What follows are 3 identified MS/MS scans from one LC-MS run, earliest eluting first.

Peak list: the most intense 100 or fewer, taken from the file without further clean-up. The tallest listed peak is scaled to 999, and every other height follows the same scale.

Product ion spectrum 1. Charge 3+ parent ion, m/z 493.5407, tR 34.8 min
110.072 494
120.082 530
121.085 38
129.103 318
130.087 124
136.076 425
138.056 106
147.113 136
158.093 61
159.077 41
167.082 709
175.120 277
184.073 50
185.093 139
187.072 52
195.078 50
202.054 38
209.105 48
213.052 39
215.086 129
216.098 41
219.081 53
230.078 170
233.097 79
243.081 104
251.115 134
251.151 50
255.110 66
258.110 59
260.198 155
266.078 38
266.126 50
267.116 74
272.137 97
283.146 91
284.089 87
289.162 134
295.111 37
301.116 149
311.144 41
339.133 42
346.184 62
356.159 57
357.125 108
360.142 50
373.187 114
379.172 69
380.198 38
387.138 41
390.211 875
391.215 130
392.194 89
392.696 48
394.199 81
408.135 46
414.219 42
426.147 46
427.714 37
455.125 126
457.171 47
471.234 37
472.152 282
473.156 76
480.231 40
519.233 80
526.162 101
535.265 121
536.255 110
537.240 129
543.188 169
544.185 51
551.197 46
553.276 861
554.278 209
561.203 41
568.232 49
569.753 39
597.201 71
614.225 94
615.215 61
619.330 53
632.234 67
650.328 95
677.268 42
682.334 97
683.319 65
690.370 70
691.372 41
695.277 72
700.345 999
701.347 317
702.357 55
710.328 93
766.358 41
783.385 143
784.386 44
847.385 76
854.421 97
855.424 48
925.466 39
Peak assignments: 175.120 -> y1 +R, 289.162 -> y2 +N, 390.211 -> y3 +T, 553.276 -> y4 +Y, 700.345 -> y5 +F, 847.385 -> y6 +M(+15.99), 561.203 -> b5, 632.234 -> b6 +A, 158.093 -> y1-NH3, 272.137 -> y2-NH3, 373.187 -> y3-NH3, 535.265 -> y4-H2O, 536.255 -> y4-NH3, 682.334 -> y5-H2O, 683.319 -> y5-NH3, 783.385 -> y6-CH4SO, 854.421 -> y7-CH4SO, 243.081 -> b2-H2O, 357.125 -> b3-H2O, 472.152 -> b4-H2O, 543.188 -> b5-H2O, 614.225 -> b6-H2O, 615.215 -> b6-NH3, 233.097 -> a2, 159.077 -> internal DA-CO, 187.072 -> internal DA, 216.098 -> internal TN, 219.081 -> internal AM(+15.99), 230.078 -> internal ND, 258.110 -> internal DAA, 267.116 -> internal M(+15.99)F-CO, 295.111 -> internal M(+15.99)F, 301.116 -> internal NDA, 120.082 -> immonium F, 136.076 -> immonium Y, 121.085 -> immonium F iso1, 391.215 -> y3 iso1, 473.156 -> b4-H2O iso1, 554.278 -> y4 iso1, 701.347 -> y5 iso1, 784.386 -> y6-CH4SO iso1, 855.424 -> y7-CH4SO iso1
Call: EMNDAAM(+15.99)FYTNR - 0.99

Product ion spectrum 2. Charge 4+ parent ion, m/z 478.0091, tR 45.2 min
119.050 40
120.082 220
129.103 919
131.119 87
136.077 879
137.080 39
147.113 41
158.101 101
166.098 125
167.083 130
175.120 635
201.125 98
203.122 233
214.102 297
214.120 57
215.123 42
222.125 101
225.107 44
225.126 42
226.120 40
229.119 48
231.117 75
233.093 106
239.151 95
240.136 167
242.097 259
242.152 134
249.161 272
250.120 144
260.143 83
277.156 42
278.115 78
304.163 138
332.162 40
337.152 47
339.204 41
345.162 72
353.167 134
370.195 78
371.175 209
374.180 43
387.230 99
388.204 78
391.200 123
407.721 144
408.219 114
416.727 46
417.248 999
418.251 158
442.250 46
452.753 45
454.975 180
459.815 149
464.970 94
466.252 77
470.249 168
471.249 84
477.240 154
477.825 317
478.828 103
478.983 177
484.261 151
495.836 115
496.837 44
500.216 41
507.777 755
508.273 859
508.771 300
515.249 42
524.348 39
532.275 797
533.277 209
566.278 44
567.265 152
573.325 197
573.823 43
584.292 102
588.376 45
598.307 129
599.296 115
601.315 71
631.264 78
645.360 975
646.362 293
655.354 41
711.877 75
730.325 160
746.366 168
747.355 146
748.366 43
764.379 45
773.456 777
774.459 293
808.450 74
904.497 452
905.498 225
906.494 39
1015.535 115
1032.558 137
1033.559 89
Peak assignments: 175.120 -> y1 +R, 304.163 -> y2 +E, 417.248 -> y3 +L, 532.275 -> y4 +D, 645.360 -> y5 +L, 773.456 -> y6 +K, 387.230 -> y6^2, 904.497 -> y7 +M, 452.753 -> y7^2, 1032.558 -> y8 +Q, 573.325 -> y9^2 +I, 711.877 -> y11^2 +NY, 388.204 -> b3 +QKM, 601.315 -> b5 +VN, 764.379 -> b6 +Y, 515.249 -> y4-NH3, 1015.535 -> y8-NH3, 507.777 -> y8-H2O^2, 508.273 -> y8-NH3^2, 239.151 -> b2-H2O, 240.136 -> b2-NH3, 120.082 -> b2-H2O^2, 370.195 -> b3-H2O, 371.175 -> b3-NH3, 470.249 -> b4-NH3, 584.292 -> b5-NH3, 746.366 -> b6-H2O, 747.355 -> b6-NH3, 374.180 -> b6-NH3^2, 201.125 -> internal LD-CO, 203.122 -> internal MV-CO, 214.120 -> internal VN, 229.119 -> internal LD, 231.117 -> internal MV, 242.152 -> internal IQ, 249.161 -> internal YI-CO, 250.120 -> internal NY-CO, 260.143 -> internal KM, 277.156 -> internal YI, 278.115 -> internal NY, 345.162 -> internal MVN, 391.200 -> internal NYI, 471.249 -> internal LDLE, 136.077 -> immonium Y, 137.080 -> immonium Y iso1, 418.251 -> y3 iso1, 508.771 -> y8-NH3^2 iso1, 533.277 -> y4 iso1, 573.823 -> y9^2 iso1, 646.362 -> y5 iso1, 774.459 -> y6 iso1, 905.498 -> y7 iso1, 906.494 -> y7 iso2, 1033.559 -> y8 iso1
Call: QKMVNYIQMKLDLER - 0.99

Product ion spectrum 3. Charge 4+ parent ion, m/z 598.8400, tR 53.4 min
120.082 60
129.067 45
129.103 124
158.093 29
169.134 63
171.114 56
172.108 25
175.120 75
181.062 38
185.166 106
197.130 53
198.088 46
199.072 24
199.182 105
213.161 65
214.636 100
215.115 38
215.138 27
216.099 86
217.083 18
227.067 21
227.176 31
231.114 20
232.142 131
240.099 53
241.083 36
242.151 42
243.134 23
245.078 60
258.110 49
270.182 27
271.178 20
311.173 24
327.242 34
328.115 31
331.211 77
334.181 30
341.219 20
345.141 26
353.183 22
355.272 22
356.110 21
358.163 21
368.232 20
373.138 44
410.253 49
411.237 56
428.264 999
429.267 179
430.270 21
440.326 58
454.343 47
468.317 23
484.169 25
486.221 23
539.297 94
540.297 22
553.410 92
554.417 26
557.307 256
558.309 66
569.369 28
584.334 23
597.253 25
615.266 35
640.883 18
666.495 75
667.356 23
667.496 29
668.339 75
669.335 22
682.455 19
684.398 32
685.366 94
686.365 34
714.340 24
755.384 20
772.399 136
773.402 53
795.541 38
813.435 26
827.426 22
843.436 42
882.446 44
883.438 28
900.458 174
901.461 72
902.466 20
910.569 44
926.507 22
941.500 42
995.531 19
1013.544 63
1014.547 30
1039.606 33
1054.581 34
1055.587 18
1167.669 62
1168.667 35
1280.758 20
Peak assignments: 175.120 -> y1 +R, 232.142 -> y2 +G, 331.211 -> y3 +V, 428.264 -> y4 +P, 214.636 -> y4^2, 557.307 -> y5 +E, 685.366 -> y6 +Q, 772.399 -> y7 +S, 843.436 -> y8 +A, 900.458 -> y9 +G, 1013.544 -> y10 +L, 227.176 -> b2 +LI, 355.272 -> b3 +K, 454.343 -> b4 +V, 553.410 -> b5 +V, 666.495 -> b6 +I, 795.541 -> b7 +E, 910.569 -> b8 +D, 1039.606 -> b9 +E, 1167.669 -> b10 +Q, 584.334 -> b10^2, 1280.758 -> b11 +L, 640.883 -> b11^2, 158.093 -> y1-NH3, 215.115 -> y2-NH3, 410.253 -> y4-H2O, 411.237 -> y4-NH3, 539.297 -> y5-H2O, 667.356 -> y6-H2O, 668.339 -> y6-NH3, 334.181 -> y6-H2O^2, 882.446 -> y9-H2O, 883.438 -> y9-NH3, 995.531 -> y10-H2O, 169.134 -> b3-H2O^2, 199.182 -> a2, 129.067 -> internal GA, 171.114 -> internal LG, 185.166 -> internal VI-CO, 197.130 -> internal PV, 198.088 -> internal SQ-H2O, 213.161 -> internal VI, 215.138 -> internal IE-CO, 216.099 -> internal SQ, 217.083 -> internal ED-CO, 227.067 -> internal ED-H2O, 240.099 -> internal EQ-H2O, 242.151 -> internal QL, 243.134 -> internal IE, 245.078 -> internal ED, 258.110 -> internal EQ, 270.182 -> internal VLG, 327.242 -> internal KVV, 341.219 -> internal QLV, 345.141 -> internal SQE, 358.163 -> internal IED, 373.138 -> internal DEQ, 440.326 -> internal IKVV, 486.221 -> internal DEQL, 429.267 -> y4 iso1, 430.270 -> y4 iso2, 540.297 -> y5-H2O iso1, 554.417 -> b5 iso1, 558.309 -> y5 iso1, 667.496 -> b6 iso1, 686.365 -> y6 iso1, 773.402 -> y7 iso1, 901.461 -> y9 iso1, 902.466 -> y9 iso2, 1014.547 -> y10 iso1, 1168.667 -> b10 iso1
Call: LIKVVIEDEQLVLGASQEPVGR - 0.90

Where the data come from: The sample originates from Homo sapiens. The protein sample was treated with trypsin for digestion. Ion dissociation was performed by HCD.